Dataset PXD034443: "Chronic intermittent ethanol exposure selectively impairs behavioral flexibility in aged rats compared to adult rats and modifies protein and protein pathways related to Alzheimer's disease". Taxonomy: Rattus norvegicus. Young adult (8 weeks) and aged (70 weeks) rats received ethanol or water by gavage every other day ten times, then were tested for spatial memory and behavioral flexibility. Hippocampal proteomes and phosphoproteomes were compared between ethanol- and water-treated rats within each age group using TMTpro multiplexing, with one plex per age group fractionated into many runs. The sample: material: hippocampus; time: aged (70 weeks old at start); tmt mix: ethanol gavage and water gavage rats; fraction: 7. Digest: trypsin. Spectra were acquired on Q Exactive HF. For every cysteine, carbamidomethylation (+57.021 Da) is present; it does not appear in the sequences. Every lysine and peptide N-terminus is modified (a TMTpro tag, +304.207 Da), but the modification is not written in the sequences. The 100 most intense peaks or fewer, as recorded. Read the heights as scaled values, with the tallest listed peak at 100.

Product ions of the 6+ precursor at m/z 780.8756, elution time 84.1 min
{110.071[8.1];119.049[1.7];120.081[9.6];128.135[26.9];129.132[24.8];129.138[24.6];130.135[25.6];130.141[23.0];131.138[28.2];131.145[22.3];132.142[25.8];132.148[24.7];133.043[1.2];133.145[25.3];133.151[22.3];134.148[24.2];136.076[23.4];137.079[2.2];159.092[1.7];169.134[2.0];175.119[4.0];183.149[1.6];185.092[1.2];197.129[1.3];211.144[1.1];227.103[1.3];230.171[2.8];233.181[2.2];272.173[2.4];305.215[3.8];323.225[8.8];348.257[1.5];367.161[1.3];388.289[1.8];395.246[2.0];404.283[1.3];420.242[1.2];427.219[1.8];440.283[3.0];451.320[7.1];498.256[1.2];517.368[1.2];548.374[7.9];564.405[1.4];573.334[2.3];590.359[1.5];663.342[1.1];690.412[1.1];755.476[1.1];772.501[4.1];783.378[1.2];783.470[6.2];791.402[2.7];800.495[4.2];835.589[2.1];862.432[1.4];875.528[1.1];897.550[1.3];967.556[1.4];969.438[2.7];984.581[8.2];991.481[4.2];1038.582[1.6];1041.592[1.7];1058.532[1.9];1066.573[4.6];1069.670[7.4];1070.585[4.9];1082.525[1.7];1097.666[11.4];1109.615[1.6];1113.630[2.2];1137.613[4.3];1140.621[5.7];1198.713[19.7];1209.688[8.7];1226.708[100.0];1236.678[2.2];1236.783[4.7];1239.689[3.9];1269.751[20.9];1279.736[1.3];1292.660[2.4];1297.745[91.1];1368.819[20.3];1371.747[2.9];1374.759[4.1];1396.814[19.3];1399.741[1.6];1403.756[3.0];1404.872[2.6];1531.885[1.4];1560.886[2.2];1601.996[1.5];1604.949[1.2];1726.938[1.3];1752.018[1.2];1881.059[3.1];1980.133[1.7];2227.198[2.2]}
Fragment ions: 110.071 -> imm(H), 120.081 -> imm(F), 128.135 -> tag reporter, 129.132 -> tag reporter, 129.138 -> tag reporter, 130.135 -> tag reporter, 130.141 -> tag reporter, 131.138 -> tag reporter, 131.145 -> tag reporter, 132.142 -> tag reporter, 132.148 -> tag reporter, 133.043 -> imm(C(cam)), 133.145 -> tag reporter, 133.151 -> tag reporter, 134.148 -> tag reporter, 175.119 -> y1, 305.215 -> intact tag, 404.283 -> b1, 573.334 -> y5, 1058.532 -> y9
Top candidate: VDIDEFDENKFVDEHEEAAAASGEPGPDPCEVDGLLR [60%]